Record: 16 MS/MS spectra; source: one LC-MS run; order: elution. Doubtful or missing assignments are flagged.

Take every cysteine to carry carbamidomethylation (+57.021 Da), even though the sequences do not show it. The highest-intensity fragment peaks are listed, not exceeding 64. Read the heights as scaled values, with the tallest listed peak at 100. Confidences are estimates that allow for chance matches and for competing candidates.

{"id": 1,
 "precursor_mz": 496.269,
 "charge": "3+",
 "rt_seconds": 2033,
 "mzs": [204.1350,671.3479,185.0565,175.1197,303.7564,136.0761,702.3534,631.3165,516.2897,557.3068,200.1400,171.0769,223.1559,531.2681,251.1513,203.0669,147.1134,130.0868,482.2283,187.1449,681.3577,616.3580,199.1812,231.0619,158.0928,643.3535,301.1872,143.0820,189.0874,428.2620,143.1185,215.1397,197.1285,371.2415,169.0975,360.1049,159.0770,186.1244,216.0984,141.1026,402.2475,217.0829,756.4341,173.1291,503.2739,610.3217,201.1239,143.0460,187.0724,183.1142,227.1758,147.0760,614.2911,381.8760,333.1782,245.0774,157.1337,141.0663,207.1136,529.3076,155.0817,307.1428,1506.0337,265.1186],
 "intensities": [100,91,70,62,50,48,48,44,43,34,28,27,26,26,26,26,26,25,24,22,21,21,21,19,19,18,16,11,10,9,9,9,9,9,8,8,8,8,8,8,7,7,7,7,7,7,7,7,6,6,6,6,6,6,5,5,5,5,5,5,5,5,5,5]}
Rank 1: RTLGENIADNGGLR as its M+1 isotope
Assignment confidence: confident, 99%
Matched intensity: 33%; Taxon: Equus caballus
Fragment assignments: 671.3479 b6+; 175.1197 y1+; 702.3534 y7+; 631.3165 y6+; 516.2897 y5+; 557.3068 b5+; 158.0928 y1-NH3+; 643.3535 a6+; 428.2620 b4+; 371.2415 b3+; 186.1244 b3++; 402.2475 y4+; 614.2911 y6-NH3+; 529.3076 a5+

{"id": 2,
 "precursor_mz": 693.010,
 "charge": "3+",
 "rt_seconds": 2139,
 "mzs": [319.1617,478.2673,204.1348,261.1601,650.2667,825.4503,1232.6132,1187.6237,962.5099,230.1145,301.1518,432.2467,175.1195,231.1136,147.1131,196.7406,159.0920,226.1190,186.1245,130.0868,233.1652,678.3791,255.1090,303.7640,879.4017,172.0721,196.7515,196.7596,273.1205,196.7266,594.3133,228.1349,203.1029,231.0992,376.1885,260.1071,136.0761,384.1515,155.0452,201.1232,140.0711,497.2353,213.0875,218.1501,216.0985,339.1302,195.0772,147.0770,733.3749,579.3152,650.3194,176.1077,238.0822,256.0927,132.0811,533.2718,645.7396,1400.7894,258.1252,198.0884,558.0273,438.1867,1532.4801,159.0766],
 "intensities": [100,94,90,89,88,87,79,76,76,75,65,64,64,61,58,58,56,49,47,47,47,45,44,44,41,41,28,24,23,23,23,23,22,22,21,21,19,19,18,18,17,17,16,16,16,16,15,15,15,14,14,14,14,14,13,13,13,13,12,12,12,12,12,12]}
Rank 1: GNTELASSEPQHFTTTVTR as its M+1 isotope
Assignment confidence: fairly confident, 90%
Matched intensity: 24%; Taxon: Equus caballus
Fragment assignments: 825.4503 y7+; 1187.6237 y10+; 962.5099 y8+; 175.1195 y1+; 678.3791 y6+; 255.1090 b3-H2O+; 172.0721 b2+; 273.1205 b3+; 594.3133 y10++; 384.1515 b4-H2O+; 155.0452 b2-NH3+; 497.2353 b5-H2O+; 650.3194 y11-NH3++; 256.0927 b3-NH3+

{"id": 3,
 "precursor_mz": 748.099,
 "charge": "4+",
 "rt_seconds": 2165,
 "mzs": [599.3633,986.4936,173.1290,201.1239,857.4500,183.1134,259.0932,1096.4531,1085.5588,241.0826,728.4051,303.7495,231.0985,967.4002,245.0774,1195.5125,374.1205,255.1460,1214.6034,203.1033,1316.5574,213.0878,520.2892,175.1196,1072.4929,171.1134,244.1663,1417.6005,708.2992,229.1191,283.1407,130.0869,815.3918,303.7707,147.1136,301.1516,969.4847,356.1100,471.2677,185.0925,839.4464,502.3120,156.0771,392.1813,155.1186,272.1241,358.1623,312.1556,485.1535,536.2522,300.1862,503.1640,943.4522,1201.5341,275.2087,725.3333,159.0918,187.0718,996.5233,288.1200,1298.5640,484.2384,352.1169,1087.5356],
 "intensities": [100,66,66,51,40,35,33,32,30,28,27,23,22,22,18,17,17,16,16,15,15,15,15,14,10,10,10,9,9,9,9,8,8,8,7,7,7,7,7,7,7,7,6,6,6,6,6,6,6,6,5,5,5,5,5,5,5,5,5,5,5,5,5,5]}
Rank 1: VTEGTIREEQEEDEEEVEEEPGRAAK as its M+1 isotope
Assignment confidence: fairly confident, 90%
Matched intensity: 68%; Taxon: Equus caballus
Fragment assignments: 599.3633 y6+; 986.4936 y9+; 173.1290 a2+; 201.1239 b2+; 857.4500 y8+; 183.1134 b2-H2O+; 259.0932 internal-EE; 1085.5588 y10+; 241.0826 internal-EE-H2O; 728.4051 y7+; 231.0985 internal-TE; 245.0774 internal-ED; 1195.5125 b20++; 374.1205 internal-EED; 1214.6034 y11+; 203.1033 internal-TE-CO; 213.0878 internal-TE-H2O; 229.1191 internal-EV; 130.0869 y1-NH3+; 147.1136 y1+; 356.1100 internal-EED-H2O; 839.4464 y8-H2O+; 502.3120 y5+; 358.1623 internal-EEV; 312.1556 b3-H2O+; 300.1862 y6++; 503.1640 internal-EEDE; 187.0718 internal-EG; 288.1200 internal-TEG

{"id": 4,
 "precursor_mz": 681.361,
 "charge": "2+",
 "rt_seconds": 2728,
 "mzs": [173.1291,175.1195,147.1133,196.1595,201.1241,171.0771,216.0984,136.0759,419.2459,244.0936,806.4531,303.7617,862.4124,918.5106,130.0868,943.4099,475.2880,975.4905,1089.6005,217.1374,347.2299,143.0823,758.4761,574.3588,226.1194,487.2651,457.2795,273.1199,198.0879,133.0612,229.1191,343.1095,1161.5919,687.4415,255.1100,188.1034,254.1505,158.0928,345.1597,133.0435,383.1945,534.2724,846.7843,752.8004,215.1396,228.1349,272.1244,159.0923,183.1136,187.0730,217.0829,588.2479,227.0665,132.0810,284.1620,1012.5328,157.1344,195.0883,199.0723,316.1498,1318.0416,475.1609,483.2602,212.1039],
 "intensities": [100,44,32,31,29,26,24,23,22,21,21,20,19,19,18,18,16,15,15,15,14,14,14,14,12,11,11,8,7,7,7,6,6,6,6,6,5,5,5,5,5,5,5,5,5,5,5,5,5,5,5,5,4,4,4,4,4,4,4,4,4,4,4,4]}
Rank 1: SIDQCALVQSIK
Assignment confidence: confident, 99%
Matched intensity: 38%; Taxon: Equus caballus
Fragment assignments: 173.1291 a2+; 147.1133 y1+; 201.1241 b2+; 918.5106 y8+; 130.0868 y1-NH3+; 475.2880 y4+; 347.2299 y3+; 758.4761 y7+; 574.3588 y5+; 457.2795 y4-H2O+; 1161.5919 y10+; 687.4415 y6+; 345.1597 internal-CAL; 133.0435 imm(C(cam)); 183.1136 b2-H2O+; 316.1498 b3+; 475.1609 internal-DQCA

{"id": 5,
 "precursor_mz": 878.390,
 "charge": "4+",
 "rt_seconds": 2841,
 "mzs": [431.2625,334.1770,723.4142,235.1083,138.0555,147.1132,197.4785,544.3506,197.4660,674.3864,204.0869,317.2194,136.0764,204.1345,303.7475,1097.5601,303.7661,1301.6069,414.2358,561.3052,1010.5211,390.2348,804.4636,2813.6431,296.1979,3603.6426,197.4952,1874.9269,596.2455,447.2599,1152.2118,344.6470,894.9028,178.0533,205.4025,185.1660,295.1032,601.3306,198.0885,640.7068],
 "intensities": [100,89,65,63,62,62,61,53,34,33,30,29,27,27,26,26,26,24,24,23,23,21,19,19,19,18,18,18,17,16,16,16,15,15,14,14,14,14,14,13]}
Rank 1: QGSGSSQPMEVHEGYGFGSDDPYSSAEPHVSGVK as its M+1 isotope
Assignment confidence: tentative, 60%
Other contenders: none of these (tentative, 40%)
Fragment assignments: 723.4142 y7+; 147.1132 y1+; 136.0764 imm(Y); 1097.5601 y11+; 1010.5211 y10+; 390.2348 y4+

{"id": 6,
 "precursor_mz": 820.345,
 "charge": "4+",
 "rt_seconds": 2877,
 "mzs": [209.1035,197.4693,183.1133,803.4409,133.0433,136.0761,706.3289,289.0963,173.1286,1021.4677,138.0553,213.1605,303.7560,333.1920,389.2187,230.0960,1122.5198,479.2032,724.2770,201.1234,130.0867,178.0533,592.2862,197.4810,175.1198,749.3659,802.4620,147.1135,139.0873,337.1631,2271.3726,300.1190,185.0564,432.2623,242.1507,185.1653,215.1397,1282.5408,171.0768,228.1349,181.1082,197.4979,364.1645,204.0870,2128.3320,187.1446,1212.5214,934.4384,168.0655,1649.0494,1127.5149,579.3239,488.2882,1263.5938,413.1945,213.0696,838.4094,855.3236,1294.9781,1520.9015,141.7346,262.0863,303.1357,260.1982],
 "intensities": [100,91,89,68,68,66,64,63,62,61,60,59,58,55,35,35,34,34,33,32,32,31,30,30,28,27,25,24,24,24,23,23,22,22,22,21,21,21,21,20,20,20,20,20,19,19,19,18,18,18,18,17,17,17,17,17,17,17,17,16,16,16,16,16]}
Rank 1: CPPGFTQHHTSCIDNNECTSDINLCGSR as its M+1 isotope
Assignment confidence: tentative, 60%
Other contenders: CPPGFTQHHTSCIDN(deam)NECTSDINLCGSR (doubtful, 15%); CPPGFTQHHTSCIDNN(deam)ECTSDINLCGSR (doubtful, 10%); none of these (doubtful, 15%)
The 1 Da shift has two readings: isotope or deamidation.
Taxon: Equus caballus
Fragment assignments under the best match: 133.0433 a1+; 706.3289 y6+; 1021.4677 y9+; 230.0960 a2+; 1122.5198 y10+; 479.2032 y4+; 592.2862 y5+; 175.1198 y1+; 1282.5408 y11+; 934.4384 y8+

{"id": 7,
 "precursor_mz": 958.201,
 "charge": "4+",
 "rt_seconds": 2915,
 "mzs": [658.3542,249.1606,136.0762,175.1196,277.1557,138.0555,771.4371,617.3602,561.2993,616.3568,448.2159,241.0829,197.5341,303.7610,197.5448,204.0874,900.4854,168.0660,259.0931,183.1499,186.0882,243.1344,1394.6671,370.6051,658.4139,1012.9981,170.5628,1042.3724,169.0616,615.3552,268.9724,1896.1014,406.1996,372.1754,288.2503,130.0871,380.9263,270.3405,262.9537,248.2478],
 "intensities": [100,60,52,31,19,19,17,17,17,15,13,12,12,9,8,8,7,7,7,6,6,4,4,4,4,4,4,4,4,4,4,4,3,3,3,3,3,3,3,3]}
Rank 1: YLEEEENVDKGENQESPRPLEEEGQELPLSADR as its M+1 isotope
Assignment confidence: leaning, 65%
Other contenders: YLEEEEN(deam)VDKGENQESPRPLEEEGQELPLSADR (doubtful, 10%); YLEEEENVDKGEN(deam)QESPRPLEEEGQELPLSADR (doubtful, 10%); none of these (doubtful, 15%)
The 1 Da shift has two readings: isotope or deamidation.
Taxon: Equus caballus
Fragment assignments under the best match: 658.3542 y6+; 249.1606 a2+; 136.0762 imm(Y); 175.1196 y1+; 277.1557 b2+; 771.4371 y7+; 561.2993 y5+; 448.2159 y4+; 241.0829 internal-EE-H2O; 900.4854 y8+; 259.0931 internal-EE; 186.0882 internal-GQ; 243.1344 internal-LE; 406.1996 b3+; 372.1754 internal-LEE

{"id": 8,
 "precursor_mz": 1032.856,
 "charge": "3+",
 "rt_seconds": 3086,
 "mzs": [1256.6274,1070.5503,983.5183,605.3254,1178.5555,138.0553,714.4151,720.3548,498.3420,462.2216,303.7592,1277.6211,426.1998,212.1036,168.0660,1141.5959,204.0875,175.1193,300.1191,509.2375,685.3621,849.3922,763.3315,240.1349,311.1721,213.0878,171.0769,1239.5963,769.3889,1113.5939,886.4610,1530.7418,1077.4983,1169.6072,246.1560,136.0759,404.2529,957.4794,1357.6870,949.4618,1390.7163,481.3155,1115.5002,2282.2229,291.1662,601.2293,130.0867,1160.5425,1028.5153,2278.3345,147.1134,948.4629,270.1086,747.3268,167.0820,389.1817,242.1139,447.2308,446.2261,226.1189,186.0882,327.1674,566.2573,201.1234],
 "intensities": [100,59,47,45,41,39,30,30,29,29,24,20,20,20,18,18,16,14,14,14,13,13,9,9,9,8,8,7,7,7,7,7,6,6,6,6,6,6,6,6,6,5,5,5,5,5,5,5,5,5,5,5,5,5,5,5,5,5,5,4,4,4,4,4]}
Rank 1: RTLNAEGTNALDPNVDGTSVSPGDSEPLIR as its M+1 isotope
Assignment confidence: fairly confident, 85%
Other contenders: none of these (doubtful, 15%)
Matched intensity: 44%; Taxon: Equus caballus
Fragment assignments: 1256.6274 b12+; 1070.5503 y10+; 983.5183 y9+; 714.4151 y6+; 498.3420 y4+; 426.1998 internal-DPNV; 1141.5959 b11+; 175.1193 y1+; 685.3621 b6+; 311.1721 internal-PNV; 1239.5963 b12-NH3+; 886.4610 y8+; 1169.6072 y11+; 957.4794 b9+; 1357.6870 y13+; 481.3155 y4-NH3+; 1028.5153 b10+; 270.1086 internal-PGD; 242.1139 internal-SPG

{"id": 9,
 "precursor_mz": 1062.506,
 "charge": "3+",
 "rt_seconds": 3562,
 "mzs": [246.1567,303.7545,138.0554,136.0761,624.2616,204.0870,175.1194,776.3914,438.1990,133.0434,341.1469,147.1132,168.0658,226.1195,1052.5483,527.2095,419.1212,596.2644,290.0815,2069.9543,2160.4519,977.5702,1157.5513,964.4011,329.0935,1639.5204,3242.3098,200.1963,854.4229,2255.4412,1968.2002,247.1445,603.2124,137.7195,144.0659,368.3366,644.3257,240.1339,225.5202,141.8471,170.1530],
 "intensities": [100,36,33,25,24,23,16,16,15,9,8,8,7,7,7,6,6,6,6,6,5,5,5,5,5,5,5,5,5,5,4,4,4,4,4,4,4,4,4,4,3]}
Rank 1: FVPPQDGEPGADAGAGGSFEPESLRAPWDAR as its M+2 isotope
Assignment confidence: tentative, 60%
Other contenders: none of these (tentative, 40%)
Fragment assignments: 246.1567 y2+; 624.2616 internal-PPQDGE; 175.1194 y1+; 438.1990 internal-PPQD; 341.1469 internal-PQD; 226.1195 internal-PGA; 527.2095 internal-PQDGE; 1157.5513 y23++; 854.4229 y7-NH3+; 247.1445 b2+

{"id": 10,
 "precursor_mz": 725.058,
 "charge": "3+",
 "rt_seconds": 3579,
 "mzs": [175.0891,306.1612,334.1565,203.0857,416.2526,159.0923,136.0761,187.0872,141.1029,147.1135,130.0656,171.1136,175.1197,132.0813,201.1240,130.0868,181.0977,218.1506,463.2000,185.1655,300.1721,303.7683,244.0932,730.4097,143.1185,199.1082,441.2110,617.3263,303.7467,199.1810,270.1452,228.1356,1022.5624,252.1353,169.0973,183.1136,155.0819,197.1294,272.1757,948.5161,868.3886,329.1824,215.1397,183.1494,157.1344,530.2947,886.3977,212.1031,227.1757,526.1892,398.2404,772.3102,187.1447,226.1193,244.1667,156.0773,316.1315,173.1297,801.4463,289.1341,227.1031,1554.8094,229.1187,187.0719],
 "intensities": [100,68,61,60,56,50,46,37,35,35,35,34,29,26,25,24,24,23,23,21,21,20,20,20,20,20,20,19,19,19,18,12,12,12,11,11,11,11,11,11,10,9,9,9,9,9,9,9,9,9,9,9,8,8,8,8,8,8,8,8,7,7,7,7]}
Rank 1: AMADINERPIIFALSNPTAK as its M+1 isotope
Assignment confidence: fairly confident, 90%
Matched intensity: 32%
Fragment assignments: 175.0891 a2+; 203.0857 b2+; 416.2526 y4+; 147.1135 y1+; 201.1240 y2-NH3+; 130.0868 y1-NH3+; 218.1506 y2+; 730.4097 y7+; 617.3263 y6+; 270.1452 internal-PTA; 252.1353 internal-PTA-H2O; 948.5161 y9+; 530.2947 y5+; 398.2404 y4-H2O+; 801.4463 y8+

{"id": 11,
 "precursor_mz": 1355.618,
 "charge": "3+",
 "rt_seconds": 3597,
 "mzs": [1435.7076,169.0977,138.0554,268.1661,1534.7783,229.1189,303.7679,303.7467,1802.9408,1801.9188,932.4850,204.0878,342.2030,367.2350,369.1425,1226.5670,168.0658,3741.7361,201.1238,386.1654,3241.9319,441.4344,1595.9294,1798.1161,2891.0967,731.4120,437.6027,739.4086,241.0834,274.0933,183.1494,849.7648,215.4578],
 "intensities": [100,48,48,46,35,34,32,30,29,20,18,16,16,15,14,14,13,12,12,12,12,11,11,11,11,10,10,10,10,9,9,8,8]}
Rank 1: QEQATTEDMGPAEVNEDDSDVPAVVPLSEYDAVEREK as its M+2 isotope
Assignment confidence: tentative, 50%
Other contenders: QEQATTEDMGPAEVN(deam)EDDSDVPAVVPLSEYDAVEREK as its M+1 isotope (doubtful, 10%); none of these (tentative, 40%)
The 1 Da shift has two readings: isotope or deamidation.
Fragment assignments under the best match: 1435.7076 y12+; 268.1661 internal-VPA; 1534.7783 y13+; 1801.9188 y16+; 367.2350 internal-VPAV; 369.1425 b3-NH3+; 1226.5670 y34+++; 386.1654 b3+; 731.4120 y6+; 241.0834 b2-NH3+

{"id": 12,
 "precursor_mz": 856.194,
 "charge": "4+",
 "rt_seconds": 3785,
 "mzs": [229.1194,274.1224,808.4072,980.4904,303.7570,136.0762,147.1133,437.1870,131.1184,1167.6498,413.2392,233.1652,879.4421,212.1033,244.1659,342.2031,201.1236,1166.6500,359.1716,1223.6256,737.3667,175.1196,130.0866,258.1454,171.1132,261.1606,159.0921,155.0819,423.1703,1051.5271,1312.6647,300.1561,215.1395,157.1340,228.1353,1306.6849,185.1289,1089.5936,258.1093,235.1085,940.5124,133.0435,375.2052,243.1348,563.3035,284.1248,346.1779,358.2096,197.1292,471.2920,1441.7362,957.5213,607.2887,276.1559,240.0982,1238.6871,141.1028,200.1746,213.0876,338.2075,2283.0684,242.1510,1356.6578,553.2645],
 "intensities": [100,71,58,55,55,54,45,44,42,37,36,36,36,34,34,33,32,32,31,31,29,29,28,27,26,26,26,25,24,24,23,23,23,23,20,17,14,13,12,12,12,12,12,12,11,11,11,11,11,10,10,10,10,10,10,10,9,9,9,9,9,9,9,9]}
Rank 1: VEILAPPDGSVPGDRITFDAFPGEPDKELNPK as its M+1 isotope
Assignment confidence: fairly confident, 90%
Matched intensity: 23%
Fragment assignments: 229.1194 b2+; 147.1133 y1+; 244.1659 y2+; 342.2031 b3+; 201.1236 a2+; 1223.6256 y11+; 130.0866 y1-NH3+; 940.5124 y8+; 284.1248 internal-PGE; 358.2096 y3+; 471.2920 y4+; 1441.7362 y13+; 553.2645 internal-PPDGSV

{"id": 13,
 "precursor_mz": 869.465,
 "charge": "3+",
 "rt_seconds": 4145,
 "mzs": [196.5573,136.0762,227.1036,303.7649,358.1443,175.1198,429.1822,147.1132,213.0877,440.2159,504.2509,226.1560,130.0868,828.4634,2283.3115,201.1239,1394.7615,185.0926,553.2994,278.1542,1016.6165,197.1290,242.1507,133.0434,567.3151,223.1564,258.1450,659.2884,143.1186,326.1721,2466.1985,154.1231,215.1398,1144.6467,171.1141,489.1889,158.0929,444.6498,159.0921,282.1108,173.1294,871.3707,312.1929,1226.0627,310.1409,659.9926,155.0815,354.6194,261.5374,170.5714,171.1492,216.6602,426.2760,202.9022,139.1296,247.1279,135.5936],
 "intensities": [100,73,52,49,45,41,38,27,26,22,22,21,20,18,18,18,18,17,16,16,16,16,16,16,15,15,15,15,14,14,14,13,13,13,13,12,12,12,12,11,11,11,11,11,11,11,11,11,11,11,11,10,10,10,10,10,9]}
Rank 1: MPEMAVPDVQLPEVQLPKVPEMK as its M+1 isotope
Assignment confidence: fairly confident, 90%
Matched intensity: 18%; Taxon: Equus caballus
Fragment assignments: 358.1443 b3+; 147.1132 y1+; 504.2509 y4+; 130.0868 y1-NH3+; 828.4634 y7+; 1394.7615 y12+; 278.1542 y2+; 659.2884 b6+; 489.1889 b4+; 871.3707 b8+

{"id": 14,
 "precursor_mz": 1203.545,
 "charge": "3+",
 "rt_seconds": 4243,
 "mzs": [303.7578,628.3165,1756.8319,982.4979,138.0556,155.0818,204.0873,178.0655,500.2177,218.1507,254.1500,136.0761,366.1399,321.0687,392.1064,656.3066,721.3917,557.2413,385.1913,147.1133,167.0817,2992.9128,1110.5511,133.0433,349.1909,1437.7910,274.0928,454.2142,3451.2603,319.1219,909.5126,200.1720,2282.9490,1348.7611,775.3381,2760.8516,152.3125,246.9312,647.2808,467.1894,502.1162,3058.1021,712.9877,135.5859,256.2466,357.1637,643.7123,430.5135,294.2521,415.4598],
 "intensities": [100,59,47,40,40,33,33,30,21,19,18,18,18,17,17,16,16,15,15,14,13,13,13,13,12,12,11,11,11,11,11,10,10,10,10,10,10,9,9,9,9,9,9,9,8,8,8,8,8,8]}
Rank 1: CWSSDSYNPVPGVMDGVPSANNYQGGFGTTLMAK as its M+1 isotope
Assignment confidence: tentative, 60%
Other contenders: none of these (tentative, 40%)
Fragment assignments: 628.3165 y12-H2O++; 1756.8319 y17+; 982.4979 y10+; 500.2177 internal-PGVMD; 218.1507 y2+; 254.1500 internal-VPG; 136.0761 imm(Y); 721.3917 y7+; 557.2413 internal-PGVMDG; 385.1913 internal-PGVM; 147.1133 y1+; 1110.5511 y11+; 133.0433 a1+; 349.1909 y3+; 319.1219 a2+; 647.2808 internal-PSANNY

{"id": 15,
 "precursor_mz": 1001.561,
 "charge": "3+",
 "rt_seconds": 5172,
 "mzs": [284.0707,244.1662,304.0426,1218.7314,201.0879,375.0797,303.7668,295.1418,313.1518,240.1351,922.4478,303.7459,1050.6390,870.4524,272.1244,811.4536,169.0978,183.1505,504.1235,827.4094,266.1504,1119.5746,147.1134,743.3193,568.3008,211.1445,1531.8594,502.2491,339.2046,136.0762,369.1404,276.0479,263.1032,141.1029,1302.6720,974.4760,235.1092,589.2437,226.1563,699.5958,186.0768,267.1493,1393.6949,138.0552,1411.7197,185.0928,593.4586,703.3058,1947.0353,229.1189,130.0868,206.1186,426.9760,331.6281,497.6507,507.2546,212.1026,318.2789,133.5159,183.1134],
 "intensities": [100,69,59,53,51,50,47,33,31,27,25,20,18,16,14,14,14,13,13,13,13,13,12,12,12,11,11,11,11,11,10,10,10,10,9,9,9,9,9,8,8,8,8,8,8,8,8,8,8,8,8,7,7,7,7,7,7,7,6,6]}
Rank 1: FGPGQTPAAFLSALLPSQPAPAAVNALGLPK as its M+1 isotope
Assignment confidence: tentative, 55%
Other contenders: none of these (tentative, 45%)
Fragment assignments: 244.1662 y2+; 1218.7314 y13+; 1050.6390 y11+; 827.4094 b9+; 147.1134 y1+; 974.4760 b10+; 226.1563 y2-H2O+; 130.0868 y1-NH3+

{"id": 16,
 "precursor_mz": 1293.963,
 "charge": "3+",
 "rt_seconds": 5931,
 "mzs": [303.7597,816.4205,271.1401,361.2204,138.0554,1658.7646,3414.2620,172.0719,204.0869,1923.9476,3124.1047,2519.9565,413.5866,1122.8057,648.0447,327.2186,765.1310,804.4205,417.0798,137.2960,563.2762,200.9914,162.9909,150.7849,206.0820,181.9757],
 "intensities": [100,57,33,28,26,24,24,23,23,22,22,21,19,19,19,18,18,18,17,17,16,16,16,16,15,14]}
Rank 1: VGNVQELSELSEQVLETLHDAMHETLCPGVSDVSR as its M+1 isotope
Assignment confidence: tentative, 60%
Other contenders: none of these (tentative, 40%)
Fragment assignments: 816.4205 y8+; 271.1401 b3+; 361.2204 y3+; 1658.7646 y15+; 563.2762 y5+

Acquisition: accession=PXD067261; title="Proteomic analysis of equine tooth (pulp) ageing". Species sampled: Equus caballus. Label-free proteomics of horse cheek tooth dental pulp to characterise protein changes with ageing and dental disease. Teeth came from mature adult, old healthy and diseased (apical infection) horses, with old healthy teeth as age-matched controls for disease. Sample details: material: dental pulp of cheek tooth; extract: guanidine hydrochloride extract. The protease here was trypsin. Measurements were performed with Q Exactive HF as the instrument.